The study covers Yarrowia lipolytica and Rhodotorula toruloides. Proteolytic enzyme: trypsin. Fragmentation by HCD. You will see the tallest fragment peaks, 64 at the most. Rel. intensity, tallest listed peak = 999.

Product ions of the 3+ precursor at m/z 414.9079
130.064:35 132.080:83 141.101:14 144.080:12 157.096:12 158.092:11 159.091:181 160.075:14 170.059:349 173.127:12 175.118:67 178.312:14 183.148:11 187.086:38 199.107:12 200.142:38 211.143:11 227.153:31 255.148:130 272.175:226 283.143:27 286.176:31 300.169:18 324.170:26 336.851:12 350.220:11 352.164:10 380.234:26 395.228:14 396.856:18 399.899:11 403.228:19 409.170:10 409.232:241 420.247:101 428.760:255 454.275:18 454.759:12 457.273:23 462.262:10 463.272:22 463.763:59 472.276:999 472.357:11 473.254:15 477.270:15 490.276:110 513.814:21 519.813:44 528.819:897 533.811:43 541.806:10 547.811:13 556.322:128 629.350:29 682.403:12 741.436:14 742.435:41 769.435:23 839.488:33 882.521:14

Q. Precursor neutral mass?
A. The value is 1241.702 Da, the product of (m/z − 1.00728) and 3.

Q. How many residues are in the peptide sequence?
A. Residue count: 10.

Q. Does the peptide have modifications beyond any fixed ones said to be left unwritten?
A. No, none.

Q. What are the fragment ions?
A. 472.276: y8²⁺ | 528.819: y9²⁺ | 428.760: y7²⁺ | 409.232: precursor-NH3³⁺ | 272.175: a2 | 159.091: immonium W | 490.276: y4 | 420.247: y7-NH3²⁺ | 175.118: y1 | 463.763: y8-NH3²⁺ | 519.813: y9-H2O²⁺ | 742.435: y6-NH3 | 839.488: y7-NH3 | 286.176: y7³⁺ | 629.350: y5-NH3 | 380.234: y6²⁺ | 463.272: y8-H2O²⁺ | 300.169: b2 | 454.275: int(SPLR) | 473.254: y4-NH3 | 682.403: int(PLRPAF) | 183.148: int(PL-CO) | 158.092: y1-NH3 | 211.143: int(PL)

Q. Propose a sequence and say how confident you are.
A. WISPLRPAFR
Match confidence: 99%